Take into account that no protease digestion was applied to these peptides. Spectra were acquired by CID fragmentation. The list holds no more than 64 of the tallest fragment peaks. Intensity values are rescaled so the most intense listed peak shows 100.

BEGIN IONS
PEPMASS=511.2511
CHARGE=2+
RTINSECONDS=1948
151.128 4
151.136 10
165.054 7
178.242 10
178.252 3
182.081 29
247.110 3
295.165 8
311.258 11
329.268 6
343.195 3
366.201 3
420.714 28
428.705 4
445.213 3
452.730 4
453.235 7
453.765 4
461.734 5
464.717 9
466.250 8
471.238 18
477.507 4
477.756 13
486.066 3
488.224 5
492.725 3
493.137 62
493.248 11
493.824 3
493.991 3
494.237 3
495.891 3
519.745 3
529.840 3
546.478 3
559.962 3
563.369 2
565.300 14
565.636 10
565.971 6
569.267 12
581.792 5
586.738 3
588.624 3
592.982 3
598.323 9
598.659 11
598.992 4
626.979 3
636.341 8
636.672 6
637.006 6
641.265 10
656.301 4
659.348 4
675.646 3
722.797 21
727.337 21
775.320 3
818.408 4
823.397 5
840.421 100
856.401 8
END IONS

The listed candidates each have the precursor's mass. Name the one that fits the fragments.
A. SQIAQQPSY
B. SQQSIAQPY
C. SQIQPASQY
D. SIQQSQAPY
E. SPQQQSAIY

E
A count of matched b and y ions gives 2 for A, 2 for B, 2 for C, 2 for D and 8 for E.

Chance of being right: 99%
Assignments: b8+ at 840.421 | y1+ at 182.081 | b7+ at 727.337 | b5+ at 569.267 | y2+ at 295.165 | y4+ at 453.235 | b8-NH3+ at 823.397 | b6+ at 656.301 | y3+ at 366.201